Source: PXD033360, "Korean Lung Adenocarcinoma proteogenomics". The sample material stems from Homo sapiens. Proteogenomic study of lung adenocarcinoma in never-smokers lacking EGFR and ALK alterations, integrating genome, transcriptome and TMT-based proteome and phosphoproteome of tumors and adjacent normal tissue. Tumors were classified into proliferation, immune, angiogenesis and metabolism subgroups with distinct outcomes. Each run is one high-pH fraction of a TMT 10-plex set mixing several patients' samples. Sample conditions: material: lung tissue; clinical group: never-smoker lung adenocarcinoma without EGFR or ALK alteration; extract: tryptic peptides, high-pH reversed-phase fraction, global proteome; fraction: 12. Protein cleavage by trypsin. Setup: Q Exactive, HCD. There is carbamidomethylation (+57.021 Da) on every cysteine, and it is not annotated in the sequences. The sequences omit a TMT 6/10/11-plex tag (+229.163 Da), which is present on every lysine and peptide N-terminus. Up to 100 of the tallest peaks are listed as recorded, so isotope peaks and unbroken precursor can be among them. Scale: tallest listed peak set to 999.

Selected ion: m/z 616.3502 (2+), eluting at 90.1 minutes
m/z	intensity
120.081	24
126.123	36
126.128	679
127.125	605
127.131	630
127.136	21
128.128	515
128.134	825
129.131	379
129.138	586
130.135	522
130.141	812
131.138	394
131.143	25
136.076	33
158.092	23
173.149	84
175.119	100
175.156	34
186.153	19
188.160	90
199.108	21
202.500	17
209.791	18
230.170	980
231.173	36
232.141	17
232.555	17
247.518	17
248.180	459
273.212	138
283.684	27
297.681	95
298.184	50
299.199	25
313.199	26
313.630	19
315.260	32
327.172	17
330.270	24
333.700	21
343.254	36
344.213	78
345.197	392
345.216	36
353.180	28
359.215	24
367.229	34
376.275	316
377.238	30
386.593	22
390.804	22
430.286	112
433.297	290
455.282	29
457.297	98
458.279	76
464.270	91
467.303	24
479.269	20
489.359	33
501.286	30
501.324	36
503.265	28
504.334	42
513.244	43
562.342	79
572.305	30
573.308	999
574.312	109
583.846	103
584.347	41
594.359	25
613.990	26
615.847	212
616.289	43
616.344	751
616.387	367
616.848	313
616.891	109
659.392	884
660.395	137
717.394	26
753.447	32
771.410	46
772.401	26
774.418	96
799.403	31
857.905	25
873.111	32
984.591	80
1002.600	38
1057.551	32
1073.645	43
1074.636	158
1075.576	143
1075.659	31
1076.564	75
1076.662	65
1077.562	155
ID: DIDPEGK (very high)
Modifications: only the fixed ones | Chemical formula: C48[13C]8H92N10[15N]2O18 | Error: -0.3 ppm | Intensity explained: 67% | Cleavages seen: 6 of 6 | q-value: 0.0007 | Protein match: DNA-directed RNA polymerases I, II, and III subunit RPABC3 (POLR2H, P52434) | Location: 14-20 | Species: Homo sapiens | Order not shown by the fragments: none
Ions assigned:
mz,ion
126.123,tag reporter
126.128,tag reporter
127.125,tag reporter
127.131,tag reporter
127.136,tag reporter
128.128,tag reporter
128.134,tag reporter
129.131,tag reporter
129.138,tag reporter
130.135,tag reporter
130.141,tag reporter
131.138,tag reporter
131.143,tag reporter
230.170,cleaved tag
231.173,cleaved tag isotope
345.197,b1
376.275,y1
430.286,a2
433.297,y2
458.279,b2
562.342,y3
573.308,b3
574.312,b3 isotope
659.392,y4
660.395,y4 isotope
771.410,a5
774.418,y5
799.403,b5